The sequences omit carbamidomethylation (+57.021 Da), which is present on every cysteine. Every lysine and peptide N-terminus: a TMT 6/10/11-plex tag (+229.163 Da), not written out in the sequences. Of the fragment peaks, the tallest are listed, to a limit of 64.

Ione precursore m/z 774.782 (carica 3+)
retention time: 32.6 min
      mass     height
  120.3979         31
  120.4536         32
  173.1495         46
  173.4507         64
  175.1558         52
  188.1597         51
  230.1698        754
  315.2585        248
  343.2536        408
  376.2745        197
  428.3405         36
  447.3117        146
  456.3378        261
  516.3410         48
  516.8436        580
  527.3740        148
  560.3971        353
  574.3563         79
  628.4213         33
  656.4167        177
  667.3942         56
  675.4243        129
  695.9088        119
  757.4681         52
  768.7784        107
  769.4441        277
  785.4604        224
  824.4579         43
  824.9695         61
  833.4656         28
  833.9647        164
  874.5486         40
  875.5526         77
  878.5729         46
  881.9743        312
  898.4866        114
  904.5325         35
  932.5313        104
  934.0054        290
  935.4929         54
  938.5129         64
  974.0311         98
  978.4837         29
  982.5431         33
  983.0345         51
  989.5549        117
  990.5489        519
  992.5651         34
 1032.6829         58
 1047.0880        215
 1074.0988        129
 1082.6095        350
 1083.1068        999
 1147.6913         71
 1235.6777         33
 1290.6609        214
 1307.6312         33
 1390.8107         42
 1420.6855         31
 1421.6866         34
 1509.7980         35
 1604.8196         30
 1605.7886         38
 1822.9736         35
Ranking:
#1 ILAEEFGWDKDLAK (confidence 99%)
PTMs: only the fixed ones
Elemental formula: C100[13C]12H175N20[15N]3O29
Intensity explained: 71%
Bond coverage: 13 of 13
Neutral mass: 2321.324 Da
Fragment matches:
cleaved tag 230.1698
a1 315.2585
b1 343.2536
y1 376.2745
a2 428.3405
y2 447.3117
b2 456.3378
y5(2+) 516.8436
b3 527.3740
y3 560.3971
y6(2+) 574.3563
a4 628.4213
b4 656.4167
y7(2+) 667.3942
y4 675.4243
y8(2+) 695.9088
a5 757.4681
prec-H2O(3+) 768.7784
y9(2+) 769.4441
b5 785.4604
b10(2+) 824.4579
y10-H2O(2+) 824.9695
y10(2+) 833.9647
b11(2+) 881.9743
y11(2+) 898.4866
a6 904.5325
b6 932.5313
y12(2+) 934.0054
b12(2+) 938.5129
b13(2+) 974.0311
b7 989.5549
y13(2+) 990.5489
y5 1032.6829
b9 1290.6609
y8 1390.8107

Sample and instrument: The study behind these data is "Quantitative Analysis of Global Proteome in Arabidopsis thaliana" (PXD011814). The sample under study is from Arabidopsis thaliana. Experimental condition: material: seedling. The proteins underwent trypsin digestion. How were the spectra acquired? On Q Exactive, using HCD.